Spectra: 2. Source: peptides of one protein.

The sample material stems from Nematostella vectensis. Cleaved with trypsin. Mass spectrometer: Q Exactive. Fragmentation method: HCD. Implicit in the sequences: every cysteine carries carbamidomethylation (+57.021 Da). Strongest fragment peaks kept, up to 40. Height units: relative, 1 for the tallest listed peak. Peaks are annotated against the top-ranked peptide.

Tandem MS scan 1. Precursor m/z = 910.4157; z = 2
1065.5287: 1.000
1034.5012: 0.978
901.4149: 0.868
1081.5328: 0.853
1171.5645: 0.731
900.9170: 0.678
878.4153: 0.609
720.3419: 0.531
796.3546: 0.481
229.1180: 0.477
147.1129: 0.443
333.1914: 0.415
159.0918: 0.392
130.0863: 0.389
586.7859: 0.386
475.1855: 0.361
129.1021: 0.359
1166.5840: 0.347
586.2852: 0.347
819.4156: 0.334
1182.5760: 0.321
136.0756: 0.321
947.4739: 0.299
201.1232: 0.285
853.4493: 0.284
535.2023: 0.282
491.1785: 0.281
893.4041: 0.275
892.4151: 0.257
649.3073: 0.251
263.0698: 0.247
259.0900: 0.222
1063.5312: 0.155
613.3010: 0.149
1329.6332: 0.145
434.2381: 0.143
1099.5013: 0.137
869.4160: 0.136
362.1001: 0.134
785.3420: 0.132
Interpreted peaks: 147.1129 is y1 +K; 333.1914 is y2 +W; 434.2381 is y3 +T; 853.4493 is y6 +KQY; 1065.5287 is y8 +PD; 1166.5840 is y9 +T; 1329.6332 is y10 +Y; 796.3546 is y12^2 +M(+15.99)D; 229.1180 is b2 +ID; 491.1785 is b4 +M(+15.99)D; 129.1021 is y1-H2O; 130.0863 is y1-NH3; 201.1232 is a2; 878.4153 is parent-CH4SO^2; 901.4149 is parent-H2O^2; 263.0698 is internal-DM(+15.99); 136.0756 is immonium Y; 159.0918 is immonium W
Proposed sequence: IDM(+15.99)DYTPDKQYTWK (99%)

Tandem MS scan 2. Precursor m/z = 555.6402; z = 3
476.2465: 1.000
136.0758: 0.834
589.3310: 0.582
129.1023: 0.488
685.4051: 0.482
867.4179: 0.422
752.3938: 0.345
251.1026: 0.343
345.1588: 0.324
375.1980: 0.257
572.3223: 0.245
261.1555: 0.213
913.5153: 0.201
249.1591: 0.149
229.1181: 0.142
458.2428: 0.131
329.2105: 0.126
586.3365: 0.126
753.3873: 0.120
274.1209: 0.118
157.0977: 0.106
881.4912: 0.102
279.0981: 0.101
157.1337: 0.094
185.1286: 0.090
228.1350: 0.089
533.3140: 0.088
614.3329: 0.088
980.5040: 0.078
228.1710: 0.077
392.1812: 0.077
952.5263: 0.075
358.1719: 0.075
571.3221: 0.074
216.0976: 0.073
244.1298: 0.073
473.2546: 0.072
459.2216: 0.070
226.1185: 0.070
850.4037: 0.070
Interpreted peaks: 261.1555 is y2 +NK; 375.1980 is y3 +N; 476.2465 is y4 +T; 589.3310 is y5 +L; 752.3938 is y6 +Y; 867.4179 is y7 +D; 980.5040 is y8 +L; 228.1710 is b2 +VK; 572.3223 is b5 +CLA; 685.4051 is b6 +L; 913.5153 is b8 +LD; 129.1023 is y1-H2O; 244.1298 is y2-NH3; 358.1719 is y3-NH3; 459.2216 is y4-NH3; 571.3221 is y5-H2O; 586.3365 is b10-H2O^2; 157.1337 is internal-LA-CO; 185.1286 is internal-LA; 216.0976 is internal-TN; 229.1181 is internal-LD; 251.1026 is internal-DY-CO; 274.1209 is internal-CL; 279.0981 is internal-DY; 345.1588 is internal-CLA; 392.1812 is internal-LDY; 458.2428 is internal-CLAL; 473.2546 is internal-KCLA; 136.0758 is immonium Y
Proposed sequence: VKCLALLDYLTNNK (99%)

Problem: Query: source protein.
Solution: Vitellogenin (NEMVEDRAFT_v1g205229, A7S177).

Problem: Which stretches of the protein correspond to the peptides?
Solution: VKCLALLDYLTNNK (46-59), IDMDYTPDKQYTWK (995-1008).

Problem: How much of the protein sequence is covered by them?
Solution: The protein has 1488 residues and they cover 28 of them (2%).